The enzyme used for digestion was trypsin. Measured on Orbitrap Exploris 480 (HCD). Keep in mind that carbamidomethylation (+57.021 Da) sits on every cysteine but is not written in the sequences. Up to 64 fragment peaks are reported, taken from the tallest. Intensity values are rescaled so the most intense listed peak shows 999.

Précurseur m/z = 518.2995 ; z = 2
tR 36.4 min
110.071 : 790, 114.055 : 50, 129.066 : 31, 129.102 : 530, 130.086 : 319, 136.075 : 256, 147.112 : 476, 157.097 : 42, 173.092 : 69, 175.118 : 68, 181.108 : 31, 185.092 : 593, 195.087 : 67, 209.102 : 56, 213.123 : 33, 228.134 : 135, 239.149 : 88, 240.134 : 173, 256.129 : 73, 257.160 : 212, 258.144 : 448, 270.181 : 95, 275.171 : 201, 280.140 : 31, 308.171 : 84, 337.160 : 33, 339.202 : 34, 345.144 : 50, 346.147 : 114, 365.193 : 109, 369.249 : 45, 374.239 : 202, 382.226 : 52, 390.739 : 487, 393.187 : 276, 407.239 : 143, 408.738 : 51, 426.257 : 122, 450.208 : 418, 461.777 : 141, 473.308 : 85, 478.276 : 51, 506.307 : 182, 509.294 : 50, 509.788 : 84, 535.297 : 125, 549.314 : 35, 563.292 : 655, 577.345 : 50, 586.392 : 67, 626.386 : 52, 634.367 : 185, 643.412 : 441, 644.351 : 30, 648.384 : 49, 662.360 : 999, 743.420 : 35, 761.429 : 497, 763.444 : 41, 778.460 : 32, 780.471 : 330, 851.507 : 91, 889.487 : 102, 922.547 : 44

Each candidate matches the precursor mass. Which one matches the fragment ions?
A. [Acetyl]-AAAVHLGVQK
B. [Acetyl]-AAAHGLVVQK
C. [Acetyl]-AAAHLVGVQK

Answer: B

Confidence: high
Fragment annotation: 110.071 imm. H; 114.055 b1; 129.102 y1-H2O; 130.086 y1-NH3; 147.112 y1; 157.097 a2; 181.108 internal AH-CO; 185.092 b2; 195.087 internal HG; 209.102 internal AH; 228.134 a3; 256.129 b3; 257.160 y2-H2O; 258.144 y2-NH3; 270.181 internal GLV; 275.171 y2; 280.140 internal AAH; 308.171 internal HGL; 337.160 internal AAHG; 365.193 a4; 369.249 internal GLVV; 374.239 y3; 382.226 y7-NH3++; 390.739 y7++; 393.187 b4; 407.239 internal HGLV; 426.257 y8++; 450.208 b5; 461.777 y9++; 473.308 y4; 509.294 precursor-H2O++; 509.788 precursor-NH3++; 535.297 a6; 563.292 b6; 586.392 y5; 626.386 y6-NH3; 634.367 a7; 643.412 y6; 644.351 b7-H2O; 662.360 b7; 743.420 b8-H2O; 761.429 b8; 763.444 y7-NH3; 780.471 y7; 851.507 y8; 889.487 b9; 922.547 y9